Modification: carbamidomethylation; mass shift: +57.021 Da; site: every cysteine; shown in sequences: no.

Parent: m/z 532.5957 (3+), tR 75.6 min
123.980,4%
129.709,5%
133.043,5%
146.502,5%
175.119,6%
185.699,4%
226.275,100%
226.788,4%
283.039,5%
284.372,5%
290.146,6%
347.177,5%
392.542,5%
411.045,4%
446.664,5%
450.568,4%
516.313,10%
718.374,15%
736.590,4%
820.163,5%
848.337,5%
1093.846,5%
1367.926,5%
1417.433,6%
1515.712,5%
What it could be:
1) AKFEEICSDLIDR [90%]
Precursor error: -0.5 ppm
Explained intensity: 18%
Bond coverage: 4 of 12
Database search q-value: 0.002
From protein: Chaperone protein DnaK2 (dnaK2, P22358)
Position in protein: 298-310
Organism: Synechocystis sp.
Neutral mass: 1594.765 Da
Interpreted peaks: 133.043 [imm(C(cam))] | 175.119 [y1] | 290.146 [y2] | 516.313 [y4] | 718.374 [b6]

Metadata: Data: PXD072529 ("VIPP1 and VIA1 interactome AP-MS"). Species in the dataset: Synechocystis sp. PCC 6803 and Chlamydomonas reinhardtii. Experimental condition: extract: co-immunoprecipitation eluate, in-gel trypsin digest. The protease used was trypsin. Dissociation method: HCD.